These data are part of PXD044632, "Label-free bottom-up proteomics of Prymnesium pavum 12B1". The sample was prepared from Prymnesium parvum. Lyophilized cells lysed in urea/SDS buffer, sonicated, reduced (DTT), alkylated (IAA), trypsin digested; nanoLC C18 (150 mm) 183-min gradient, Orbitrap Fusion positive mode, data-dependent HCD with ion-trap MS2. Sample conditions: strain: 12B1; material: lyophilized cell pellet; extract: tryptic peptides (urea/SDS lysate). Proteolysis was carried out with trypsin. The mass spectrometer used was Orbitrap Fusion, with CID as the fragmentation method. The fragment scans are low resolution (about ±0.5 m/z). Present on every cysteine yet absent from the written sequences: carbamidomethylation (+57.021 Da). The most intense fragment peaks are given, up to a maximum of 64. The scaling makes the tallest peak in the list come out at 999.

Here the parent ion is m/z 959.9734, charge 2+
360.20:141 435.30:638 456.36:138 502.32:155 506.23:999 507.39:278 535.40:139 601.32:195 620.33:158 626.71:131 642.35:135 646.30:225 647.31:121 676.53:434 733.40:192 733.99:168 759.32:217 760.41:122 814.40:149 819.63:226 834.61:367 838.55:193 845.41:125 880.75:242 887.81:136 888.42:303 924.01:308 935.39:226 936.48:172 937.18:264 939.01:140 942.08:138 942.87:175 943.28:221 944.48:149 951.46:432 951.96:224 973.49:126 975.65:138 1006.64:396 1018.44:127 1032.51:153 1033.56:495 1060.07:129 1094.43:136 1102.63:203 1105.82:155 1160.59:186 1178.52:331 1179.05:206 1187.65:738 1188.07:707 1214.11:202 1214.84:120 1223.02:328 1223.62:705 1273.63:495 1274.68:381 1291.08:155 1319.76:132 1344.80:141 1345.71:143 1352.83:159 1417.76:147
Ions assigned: 1273.63 = y12 | 1274.68 = y12 isotope | 888.42 = y8 | 646.30 = b7 | 759.32 = b8 or y7 | 601.32 = y5 | 838.55 = y16++ | 1160.59 = y11 | 502.32 = y4 | 1032.51 = y10 | 1417.76 = b15 | 1345.71 = y13 isotope | 1344.80 = y13 | 647.31 = b7 isotope
Match: GADPYAALQGSESAVDVLR, 0.99
Modified residues: none
Formula: C82H131N23O30
Calculated monoisotopic mass: 1917.9432 Da
Bond coverage: 8 of 18
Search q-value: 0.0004
Protein: ubiquitinyl hydrolase 1 (AB1Y20_007714, A0AB34IVU8)
Position in protein: 5518-5536
Species: Prymnesium parvum
Neutral mass: 1917.932 Da
Residues whose order the peaks leave open: G1-D3, P4-A6, G10-S11, E12-A14, D16-R19